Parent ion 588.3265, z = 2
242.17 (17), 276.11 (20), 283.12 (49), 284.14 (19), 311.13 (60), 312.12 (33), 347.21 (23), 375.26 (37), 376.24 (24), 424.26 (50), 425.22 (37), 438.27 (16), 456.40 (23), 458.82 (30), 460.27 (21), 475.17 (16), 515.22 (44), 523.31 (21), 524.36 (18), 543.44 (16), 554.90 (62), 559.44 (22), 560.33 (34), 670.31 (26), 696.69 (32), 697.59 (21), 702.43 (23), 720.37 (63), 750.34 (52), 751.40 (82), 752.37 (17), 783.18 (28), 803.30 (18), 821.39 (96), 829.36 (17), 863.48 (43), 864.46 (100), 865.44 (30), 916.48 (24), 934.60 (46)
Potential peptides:
1. GAILTT(fo)MLATR (moderate, 80%)
Peak labels: y2 276.11, y3 347.21, y4 460.27, y6 720.37, y7 821.39, y8 934.60, b3 242.17, b5 456.40, b8 829.36, y6-H2O 702.43, y8-H2O 916.48, y8-H2O²⁺ 458.82, b5-H2O 438.27

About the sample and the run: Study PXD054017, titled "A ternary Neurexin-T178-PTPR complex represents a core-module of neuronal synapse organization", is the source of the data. Organisms in this study: Mus musculus and Rattus norvegicus. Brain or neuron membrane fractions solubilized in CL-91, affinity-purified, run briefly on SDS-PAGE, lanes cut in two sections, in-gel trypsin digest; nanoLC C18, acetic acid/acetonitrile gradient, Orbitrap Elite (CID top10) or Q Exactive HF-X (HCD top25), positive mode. Experimental condition: material: brain membrane fraction; genotype: NRX3 knockout; treatment: affinity purification with anti-NRX3; method: Orbitrap Elite, CID top10. Digestion: trypsin. Spectra were acquired by CID fragmentation. MS2 resolution: low (0.5 m/z tolerance).